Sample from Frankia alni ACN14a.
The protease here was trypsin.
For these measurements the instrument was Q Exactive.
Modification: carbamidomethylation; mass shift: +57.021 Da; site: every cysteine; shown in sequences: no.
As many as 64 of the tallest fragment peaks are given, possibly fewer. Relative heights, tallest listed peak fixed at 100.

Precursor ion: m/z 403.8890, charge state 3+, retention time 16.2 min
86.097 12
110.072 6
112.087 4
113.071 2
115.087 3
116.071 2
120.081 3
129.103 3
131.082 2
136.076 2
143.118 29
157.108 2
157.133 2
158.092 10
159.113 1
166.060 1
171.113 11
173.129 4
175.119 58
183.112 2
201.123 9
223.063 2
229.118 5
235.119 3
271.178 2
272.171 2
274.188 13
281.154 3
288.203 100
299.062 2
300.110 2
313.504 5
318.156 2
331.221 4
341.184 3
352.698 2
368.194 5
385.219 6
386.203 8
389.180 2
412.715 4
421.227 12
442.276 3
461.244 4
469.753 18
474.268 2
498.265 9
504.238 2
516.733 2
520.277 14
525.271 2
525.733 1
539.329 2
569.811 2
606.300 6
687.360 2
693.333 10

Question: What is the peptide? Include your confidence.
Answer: AVTPHMIERR 99%

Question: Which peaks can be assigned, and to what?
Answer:
mz,ion
86.10,Imm-L/I
110.07,Imm-H
112.09,Imm-R-17
143.12,a2
157.11,y1-18
158.09,y1-17
171.11,b2
173.13,internal VT-28
175.12,y1
183.11,internal VT-18
201.12,internal VT
235.12,internal PH
313.50,y7^3
331.22,y2
352.70,y5^2
412.72,y6-17^2
421.23,y6^2
461.24,y7-17^2
469.75,y7^2
520.28,y8^2
569.81,y9^2
687.36,y5-17